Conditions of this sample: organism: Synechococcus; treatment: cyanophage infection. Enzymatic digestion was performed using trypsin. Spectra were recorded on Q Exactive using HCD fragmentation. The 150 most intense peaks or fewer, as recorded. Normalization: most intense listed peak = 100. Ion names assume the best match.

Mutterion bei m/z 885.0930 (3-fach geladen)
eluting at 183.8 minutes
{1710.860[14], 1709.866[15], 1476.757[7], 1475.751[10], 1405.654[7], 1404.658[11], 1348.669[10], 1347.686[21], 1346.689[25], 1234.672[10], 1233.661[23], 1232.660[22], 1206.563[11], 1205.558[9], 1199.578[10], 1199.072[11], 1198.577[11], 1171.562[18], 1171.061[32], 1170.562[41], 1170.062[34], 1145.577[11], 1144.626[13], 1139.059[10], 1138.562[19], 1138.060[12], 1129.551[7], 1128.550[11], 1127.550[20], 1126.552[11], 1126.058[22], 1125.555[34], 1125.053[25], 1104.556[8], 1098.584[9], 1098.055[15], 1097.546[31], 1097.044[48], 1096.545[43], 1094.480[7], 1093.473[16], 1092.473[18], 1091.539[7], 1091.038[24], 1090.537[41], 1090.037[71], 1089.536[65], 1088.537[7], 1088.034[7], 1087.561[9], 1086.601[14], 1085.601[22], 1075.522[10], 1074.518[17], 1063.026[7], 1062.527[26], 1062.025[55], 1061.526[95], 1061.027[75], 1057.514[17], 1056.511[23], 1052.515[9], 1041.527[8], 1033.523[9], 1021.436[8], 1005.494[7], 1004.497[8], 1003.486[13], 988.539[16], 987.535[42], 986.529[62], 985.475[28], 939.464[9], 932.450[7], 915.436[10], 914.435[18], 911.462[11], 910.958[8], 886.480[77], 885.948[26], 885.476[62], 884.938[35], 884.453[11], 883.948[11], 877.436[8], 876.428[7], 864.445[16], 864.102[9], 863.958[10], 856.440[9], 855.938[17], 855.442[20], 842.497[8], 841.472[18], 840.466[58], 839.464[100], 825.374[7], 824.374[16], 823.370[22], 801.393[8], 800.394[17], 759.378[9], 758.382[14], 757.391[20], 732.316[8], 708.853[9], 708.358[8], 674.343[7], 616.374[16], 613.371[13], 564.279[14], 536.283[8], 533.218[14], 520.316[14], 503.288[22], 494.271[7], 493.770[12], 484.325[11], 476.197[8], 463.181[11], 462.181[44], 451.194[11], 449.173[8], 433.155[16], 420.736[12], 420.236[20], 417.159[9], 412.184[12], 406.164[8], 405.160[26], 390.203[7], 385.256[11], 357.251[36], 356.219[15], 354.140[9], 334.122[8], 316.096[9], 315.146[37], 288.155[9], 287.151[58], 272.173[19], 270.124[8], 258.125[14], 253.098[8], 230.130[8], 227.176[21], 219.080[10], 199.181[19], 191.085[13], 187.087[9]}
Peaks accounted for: 272.173 -> y2 +PR | 385.256 -> y3 +L | 484.325 -> y4 +V | 613.371 -> y5 +E | 839.464 -> y7 +PE | 420.236 -> y7(2+) | 986.529 -> y8 +F | 493.770 -> y8(2+) | 1085.601 -> y9 +V | 1232.660 -> y10 +F | 1475.751 -> y12 +EN | 1709.866 -> y14 +PH | 855.442 -> y14(2+) | 1061.027 -> y18(2+) | 1096.545 -> y19(2+) +A | 1170.062 -> y20(2+) +M[Oxidation] | 315.146 -> b2 +[Carbamidomethyl]-AW | 462.181 -> b3 +M[Oxidation] | 533.218 -> b4 +A | 1003.486 -> y17-18(2+) | 1052.515 -> y18-17(2+) | 1088.034 -> y19-17(2+) | 1138.060 -> y20-64(2+) | 287.151 -> a2 | 191.085 -> int. M[Oxidation]A-28 | 219.080 -> int. M[Oxidation]A | 334.122 -> int. WM[Oxidation] | 405.160 -> int. WM[Oxidation]A | 412.184 -> int. PADQ | 288.155 -> a2 isotope | 406.164 -> int. WM[Oxidation]A isotope | 420.736 -> y7(2+) isotope | 463.181 -> b3 isotope | 494.271 -> y8(2+) isotope | 840.466 -> y7 isotope | 841.472 -> y7 2nd isotope | 855.938 -> y14(2+) isotope | 856.440 -> y14(2+) 2nd isotope | 987.535 -> y8 isotope | 988.539 -> y8 2nd isotope | 1061.526 -> y18(2+) isotope | 1062.025 -> y18(2+) 2nd isotope | 1062.527 -> y18(2+) 3rd isotope | 1086.601 -> y9 isotope | 1088.537 -> y19-17(2+) isotope | 1097.044 -> y19(2+) isotope | 1097.546 -> y19(2+) 2nd isotope | 1098.055 -> y19(2+) 3rd isotope | 1138.562 -> y20-64(2+) isotope | 1139.059 -> y20-64(2+) 2nd isotope | 1170.562 -> y20(2+) isotope | 1171.061 -> y20(2+) 2nd isotope | 1171.562 -> y20(2+) 3rd isotope | 1233.661 -> y10 isotope | 1234.672 -> y10 2nd isotope | 1476.757 -> y12 isotope | 1710.860 -> y14 isotope
ID: [Carbamidomethyl]-AWM[Oxidation]APADQPHENFVFPEEVLPR
Estimated confidence: 70%